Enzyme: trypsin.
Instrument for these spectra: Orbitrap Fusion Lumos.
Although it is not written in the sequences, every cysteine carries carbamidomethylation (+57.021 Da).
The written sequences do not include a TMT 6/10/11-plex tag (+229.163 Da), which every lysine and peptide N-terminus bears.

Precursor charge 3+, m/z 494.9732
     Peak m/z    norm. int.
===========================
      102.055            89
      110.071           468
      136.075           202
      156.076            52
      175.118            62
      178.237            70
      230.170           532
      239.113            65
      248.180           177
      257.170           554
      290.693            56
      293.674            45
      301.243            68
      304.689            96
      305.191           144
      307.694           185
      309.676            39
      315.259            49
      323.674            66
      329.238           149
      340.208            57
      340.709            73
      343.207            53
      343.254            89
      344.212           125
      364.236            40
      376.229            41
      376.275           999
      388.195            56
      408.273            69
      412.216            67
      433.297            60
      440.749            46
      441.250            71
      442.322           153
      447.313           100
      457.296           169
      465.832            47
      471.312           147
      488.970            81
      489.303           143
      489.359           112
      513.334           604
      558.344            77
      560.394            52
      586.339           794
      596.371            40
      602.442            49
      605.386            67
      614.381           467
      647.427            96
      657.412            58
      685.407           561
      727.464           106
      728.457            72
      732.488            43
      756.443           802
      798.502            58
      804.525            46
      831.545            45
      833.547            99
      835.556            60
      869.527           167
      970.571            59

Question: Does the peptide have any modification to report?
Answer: None to report.

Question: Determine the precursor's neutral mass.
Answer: With 1.00728 as the proton mass, (m/z − 1.00728) × 3 = 1481.898 Da.

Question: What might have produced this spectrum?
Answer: NLEVALTHK
Confidence in the match: secure, 99%

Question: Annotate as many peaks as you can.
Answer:
m/z 102.06: imm(E)
m/z 110.07: imm(H)
m/z 230.17: whole tag
m/z 239.11: int TH
m/z 257.17: y2++
m/z 307.69: y3++
m/z 344.21: b1
m/z 364.24: y4++
m/z 376.28: y1
m/z 457.30: b2
m/z 488.97: parent-H2O+++
m/z 489.30: parent-H2O+++ isotope
m/z 513.33: y2
m/z 558.34: a3
m/z 586.34: b3
m/z 596.37: y3-H2O
m/z 614.38: y3
m/z 657.41: a4
m/z 685.41: b4
m/z 727.46: y4
m/z 756.44: b5
m/z 798.50: y5
m/z 869.53: b6
m/z 970.57: b7

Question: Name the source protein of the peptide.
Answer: SH3 domain-containing protein (MIA3, A0ABI7W3I9), residues 1394 to 1402.

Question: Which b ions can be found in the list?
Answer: b1, b2, b3, b4, b5, b6 and b7.

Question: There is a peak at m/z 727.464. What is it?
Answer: At m/z 727.464 the ion is y4, which denotes the last 4 residues (LTHK), charge 1+.